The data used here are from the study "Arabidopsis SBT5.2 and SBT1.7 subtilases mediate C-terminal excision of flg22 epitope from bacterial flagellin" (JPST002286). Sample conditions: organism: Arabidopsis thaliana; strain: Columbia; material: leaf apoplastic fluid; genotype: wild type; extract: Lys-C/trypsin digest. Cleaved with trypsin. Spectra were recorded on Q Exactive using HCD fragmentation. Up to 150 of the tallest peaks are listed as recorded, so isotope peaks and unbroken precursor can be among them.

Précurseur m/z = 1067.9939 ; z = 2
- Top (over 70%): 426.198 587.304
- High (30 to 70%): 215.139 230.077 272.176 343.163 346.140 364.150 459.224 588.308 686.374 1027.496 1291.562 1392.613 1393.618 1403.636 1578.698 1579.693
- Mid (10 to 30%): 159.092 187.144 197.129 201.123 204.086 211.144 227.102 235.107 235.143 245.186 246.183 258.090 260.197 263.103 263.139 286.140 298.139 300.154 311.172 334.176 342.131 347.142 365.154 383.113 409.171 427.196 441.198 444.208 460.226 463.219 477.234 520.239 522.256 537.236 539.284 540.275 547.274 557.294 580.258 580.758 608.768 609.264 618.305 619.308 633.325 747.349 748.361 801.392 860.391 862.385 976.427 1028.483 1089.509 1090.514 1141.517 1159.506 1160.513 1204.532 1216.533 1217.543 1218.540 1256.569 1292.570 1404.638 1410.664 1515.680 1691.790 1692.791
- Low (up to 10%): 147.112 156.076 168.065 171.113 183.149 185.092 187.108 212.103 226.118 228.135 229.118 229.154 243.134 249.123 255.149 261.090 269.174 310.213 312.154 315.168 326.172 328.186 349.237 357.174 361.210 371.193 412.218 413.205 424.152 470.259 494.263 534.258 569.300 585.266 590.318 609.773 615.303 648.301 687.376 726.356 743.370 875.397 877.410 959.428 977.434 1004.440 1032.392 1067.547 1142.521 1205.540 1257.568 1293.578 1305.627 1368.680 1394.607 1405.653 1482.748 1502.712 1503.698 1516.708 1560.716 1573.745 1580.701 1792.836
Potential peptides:
- DNLTLWTSDLNDEAGDDIK, 99%
Monoisotopic mass: 2133.9702 Da
Precursor mass error: +1.4 ppm
Intensity explained: 34%
Backbone bonds with an ion: 15 of 18
Precursor neutral mass: 2133.973 Da
Annotation: 147.112 (y1), 260.197 (y2), 547.274 (y5), 618.305 (y6), 747.349 (y7), 862.385 (y8), 976.427 (y9), 1089.509 (y10), 1204.532 (y11), 1291.562 (y12), 1392.613 (y13), 1578.698 (y14), 1691.790 (y15), 1792.836 (y16), 230.077 (b2), 343.163 (b3), 444.208 (b4), 557.294 (b5), 743.370 (b6), 426.198 (b4-H2O), 539.284 (b5-H2O), 540.275 (b5-NH3), 726.356 (b6-NH3), 1028.483 (b9-H2O), 1256.569 (b11-NH3), 315.168 (a3), 159.092 (imm(W)), 619.308 (y6 isotope), 977.434 (y9 isotope), 1090.514 (y10 isotope), 1205.540 (y11 isotope), 1257.568 (b11-NH3 isotope), 1292.570 (y12 isotope), 1293.578 (y12 2nd isotope), 1393.618 (y13 isotope), 1579.693 (y14 isotope), 1580.701 (y14 2nd isotope), 1692.791 (y15 isotope)
Further peaks fit a co-eluting peptide: VYALDAVFDNPEDVPEDVK, 2+, precursor 1068.01. Ions: 246.183 (y2), 263.139 (b2), 334.176 (b3), 361.210 (y3), 587.304 (y5), 633.325 (b6), 686.374 (y6), 1027.496 (y9), 1403.636 (y12), 1573.745 (y14)